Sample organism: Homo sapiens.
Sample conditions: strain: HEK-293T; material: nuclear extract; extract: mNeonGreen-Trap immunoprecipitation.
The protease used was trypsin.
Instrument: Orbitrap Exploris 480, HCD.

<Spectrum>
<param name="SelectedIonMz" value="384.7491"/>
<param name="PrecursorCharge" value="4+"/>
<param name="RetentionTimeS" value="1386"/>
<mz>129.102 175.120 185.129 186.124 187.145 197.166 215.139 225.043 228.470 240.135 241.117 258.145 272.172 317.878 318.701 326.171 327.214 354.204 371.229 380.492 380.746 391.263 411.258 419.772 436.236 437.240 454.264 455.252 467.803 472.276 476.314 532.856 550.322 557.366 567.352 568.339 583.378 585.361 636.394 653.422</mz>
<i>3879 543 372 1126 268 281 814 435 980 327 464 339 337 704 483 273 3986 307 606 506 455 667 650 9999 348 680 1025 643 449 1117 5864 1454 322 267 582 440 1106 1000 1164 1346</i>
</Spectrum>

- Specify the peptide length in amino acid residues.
  13 residues in total.

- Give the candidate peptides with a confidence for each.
  KELTLLGKPKRPR (firm, 99%)

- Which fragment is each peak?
  175.12 is y_1, 186.12 is internal-GK, 187.15 is internal-LT-CO, 215.14 is internal-LT, 240.14 is b_2-H2O, 241.12 is b_2-NH3, 258.15 is b_2, 272.17 is y_2, 317.88 is y_8^3+, 318.70 is y_5-NH3^2+, 327.21 is y_5^2+, 354.20 is b_3-NH3, 371.23 is b_3, 380.49 is precursor-NH3^4+, 380.75 is precursor-NH3^4+ 13C, 391.26 is y_6^2+, 411.26 is y_7-NH3^2+, 419.77 is y_7^2+, 454.26 is b_4-H2O, 455.25 is b_4-NH3, 467.80 is y_8-NH3^2+, 472.28 is b_4, 476.31 is y_8^2+, 532.86 is y_9^2+, 557.37 is a_5, 567.35 is b_5-H2O, 568.34 is b_5-NH3, 583.38 is y_10^2+, 585.36 is b_5, 636.39 is y_5-NH3, 653.42 is y_5

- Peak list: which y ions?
  y1, y2, y5, y6, y7, y8, y9 and y10.

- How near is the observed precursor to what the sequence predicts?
  The calculated m/z is 384.7491, so the error is +0.1 ppm.

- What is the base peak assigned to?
  m/z 419.772 represents y_7^2+, namely the last 7 residues (GKPKRPR), charge 2+.